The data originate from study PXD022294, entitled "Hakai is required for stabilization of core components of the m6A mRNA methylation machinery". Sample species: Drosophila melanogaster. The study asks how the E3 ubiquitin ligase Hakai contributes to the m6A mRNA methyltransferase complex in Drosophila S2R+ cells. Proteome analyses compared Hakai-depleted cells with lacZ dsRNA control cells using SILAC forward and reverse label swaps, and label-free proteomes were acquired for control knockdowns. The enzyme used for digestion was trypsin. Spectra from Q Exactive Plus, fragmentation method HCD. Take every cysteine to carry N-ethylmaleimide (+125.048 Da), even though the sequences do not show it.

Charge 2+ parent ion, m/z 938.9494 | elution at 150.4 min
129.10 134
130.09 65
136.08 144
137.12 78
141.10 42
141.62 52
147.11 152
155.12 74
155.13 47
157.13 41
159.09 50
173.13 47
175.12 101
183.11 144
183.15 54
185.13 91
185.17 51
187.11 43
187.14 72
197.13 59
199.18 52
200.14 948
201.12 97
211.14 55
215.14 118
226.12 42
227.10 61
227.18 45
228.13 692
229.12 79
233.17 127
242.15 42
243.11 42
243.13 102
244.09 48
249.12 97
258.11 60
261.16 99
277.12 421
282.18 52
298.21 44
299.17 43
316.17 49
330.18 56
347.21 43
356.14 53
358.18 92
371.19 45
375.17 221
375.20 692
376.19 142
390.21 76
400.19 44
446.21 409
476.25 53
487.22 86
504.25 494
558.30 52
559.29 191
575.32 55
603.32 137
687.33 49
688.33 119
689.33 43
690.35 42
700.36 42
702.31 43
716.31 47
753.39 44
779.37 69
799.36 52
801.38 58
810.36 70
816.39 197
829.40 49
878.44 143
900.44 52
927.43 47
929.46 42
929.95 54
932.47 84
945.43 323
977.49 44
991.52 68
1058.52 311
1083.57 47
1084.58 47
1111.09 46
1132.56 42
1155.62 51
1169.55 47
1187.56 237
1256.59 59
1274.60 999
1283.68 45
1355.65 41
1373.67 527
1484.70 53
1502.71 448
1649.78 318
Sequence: NLFEVSELEQEIACK
Confidence: fairly confident
Elemental formula: C82H129N19O29S
Error: -4.4 ppm
Protein: Vacuolar protein sorting-associated protein 45 (Vps45, Q9VHB5)
Position in protein: 349-363
Stretches of unproven order: N1-L2
Labelled peaks: 147.11 -> y1, 375.17 -> y2, 446.21 -> y3, 559.29 -> y4, 688.33 -> y5, 816.39 -> y6, 945.43 -> y7, 1058.52 -> y8, 1187.56 -> y9, 1274.60 -> y10, 1373.67 -> y11, 687.33 -> y11^2+, 1649.78 -> y13, 228.13 -> b2, 375.20 -> b3, 504.25 -> b4, 603.32 -> b5, 690.35 -> b6, 932.47 -> b8, 129.10 -> y1-H2O, 130.09 -> y1-NH3, 799.36 -> y6-NH3, 927.43 -> y7-H2O, 1169.55 -> y9-H2O, 1256.59 -> y10-H2O, 1355.65 -> y11-H2O, 1484.70 -> y12-H2O, 358.18 -> b3-NH3, 487.22 -> b4-NH3, 801.38 -> b7-H2O, 200.14 -> a2, 347.21 -> a3, 476.25 -> a4, 575.32 -> a5, 929.95 -> prec-H2O^2+, 157.13 -> IA-CO internal, 185.13 -> IA internal, 187.11 -> VS internal, 201.12 -> EV-CO internal, 215.14 -> EL-CO internal, 229.12 -> EV internal, 233.17 -> LF-CO internal, 243.13 -> EL internal, 249.12 -> FE-CO internal, 258.11 -> EQ internal, 261.16 -> LF internal, 277.12 -> FE internal, 371.19 -> LEQ internal, 376.19 -> FEV internal, 390.21 -> LFE internal